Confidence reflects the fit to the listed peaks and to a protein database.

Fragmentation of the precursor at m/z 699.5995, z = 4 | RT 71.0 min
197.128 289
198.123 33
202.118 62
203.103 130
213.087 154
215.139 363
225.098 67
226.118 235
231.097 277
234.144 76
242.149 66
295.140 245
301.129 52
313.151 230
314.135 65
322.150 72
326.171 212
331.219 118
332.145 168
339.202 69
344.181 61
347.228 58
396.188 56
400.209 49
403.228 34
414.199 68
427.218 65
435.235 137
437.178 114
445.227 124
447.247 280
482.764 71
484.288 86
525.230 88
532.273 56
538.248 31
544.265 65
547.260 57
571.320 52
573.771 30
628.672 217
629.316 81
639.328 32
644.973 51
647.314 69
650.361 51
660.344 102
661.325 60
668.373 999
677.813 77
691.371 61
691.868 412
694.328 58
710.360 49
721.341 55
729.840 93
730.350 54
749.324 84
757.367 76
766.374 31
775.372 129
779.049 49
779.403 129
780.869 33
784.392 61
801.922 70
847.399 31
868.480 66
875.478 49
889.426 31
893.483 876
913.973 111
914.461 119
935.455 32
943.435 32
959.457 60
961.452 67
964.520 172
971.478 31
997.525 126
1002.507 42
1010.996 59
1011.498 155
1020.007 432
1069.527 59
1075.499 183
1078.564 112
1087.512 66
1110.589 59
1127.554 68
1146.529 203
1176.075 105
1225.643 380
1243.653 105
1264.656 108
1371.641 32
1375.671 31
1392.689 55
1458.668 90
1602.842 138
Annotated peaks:
234.144  y2 +SK
347.228  y3 +I
484.288  y4 +H
571.320  y5 +S
668.373  y6 +P
893.483  y8 +PQ
447.247  y8^2
964.520  y9 +A
482.764  y9^2
1078.564  y10 +N
1264.656  y11 +W
1392.689  y12 +Q
1602.842  y14 +PI
801.922  y14^2
913.973  y16^2 +SH
971.478  y17^2 +N[+0.9840]
1020.007  y18^2 +P
1127.554  y20^2 +SQ
1176.075  y21^2 +P
784.392  y21^3
215.139  b2 +IT
344.181  b3 +E
445.227  b4 +T
629.316  b6 +PS
757.367  b7 +Q
766.374  b14^2
650.361  y6-18
779.403  y7-17
875.478  y8-18
1375.671  y12-17
1010.996  y18-18^2
1011.498  y18-17^2
197.128  b2-18
326.171  b3-18
427.218  b4-18
943.435  b17-17^2
198.123  internal QP-28
203.103  internal TE-28
213.087  internal PN[+0.9840]
225.098  internal SH
226.118  internal QP
231.097  internal TE
242.149  internal IQ
295.140  internal PSQ-18
301.129  internal WN
313.151  internal PSQ
314.135  internal TET-18
322.150  internal SHP
332.145  internal TET
339.202  internal PIQ
414.199  internal TPSQ
435.235  internal SHPI
437.178  internal PN[+0.9840]SH
525.230  internal PSQPN[+0.9840]
547.260  internal PQPSH
639.328  internal PIQWN
647.314  internal PN[+0.9840]SHPI
660.344  internal PQPSHI
710.360  internal PIQWNA
Match: ITETPSQPN[+0.9840]SHPIQWNAPQPSHISK
Certainty: secure
Runners-up: none
Molecular formula: C123H187N35O40
Mass error: +0.5 ppm
Explained intensity: 69%
Bond coverage: 19 of 24
Source protein: Fibronectin (FN1, P02751)
Location: 616-640
Precursor neutral mass: 2794.369 Da
Stretches of unproven order: I1-T2, S10-H11, P12-I13, P18-Q19, S24-K25

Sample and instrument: Sample origin: Homo sapiens. Sample details: material: saphenous vein tissue; clinical group: normal saphenous vein; extract: 4 M guanidine hydrochloride extract. For these spectra the fragmentation method was HCD.